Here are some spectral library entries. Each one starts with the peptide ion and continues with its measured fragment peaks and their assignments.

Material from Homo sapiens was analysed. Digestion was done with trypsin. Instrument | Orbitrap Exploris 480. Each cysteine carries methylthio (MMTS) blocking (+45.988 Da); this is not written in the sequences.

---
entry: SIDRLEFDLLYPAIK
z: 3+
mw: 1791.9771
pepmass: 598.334
mz_values: [976.473,428.287,591.351,173.128,714.378,1089.557,704.436,776.358,120.080,796.939,136.075,817.520,169.097,332.172,260.194,201.123,282.181,289.015,1202.643,932.547,147.113,1165.589,861.450,445.242,514.265,686.384,1002.528,889.431,417.247,573.340,263.103,249.158,472.251,199.173,585.335,488.740,133.085,958.470,904.486,214.646,526.228,130.084,833.454,277.155,251.067,307.027,102.080,141.102,229.119,357.690,348.194,296.180,171.151,254.187,314.971,110.071,183.149,300.994]
intensity_values: [999,598,516,483,351,346,338,295,227,186,183,127,122,117,114,114,100,98,95,94,87,81,80,75,61,59,59,56,54,53,50,49,48,44,44,43,37,35,34,34,33,31,31,30,30,27,25,22,22,21,18,18,17,17,16,15,15,13]
ion: ["b8","y4","y5","a2","b6","b9","y6",null,"F immonium","y13^2+","Y immonium","y7","internal PA",null,"y2","b2","internal PAI",null,"b10","y8","y1",null,"b7","internal LYPA","internal DRLE","a6",null,null,null,null,"internal FD","internal LY-28","b4",null,"b5","b8^2+",null,"b8-18",null,"y4^2+",null,"y1-17","a7","internal LY",null,null,null,"internal PA-28","internal ID","b6^2+",null,"y5^2+",null,null,null,null,null,null]
P(correct): 99%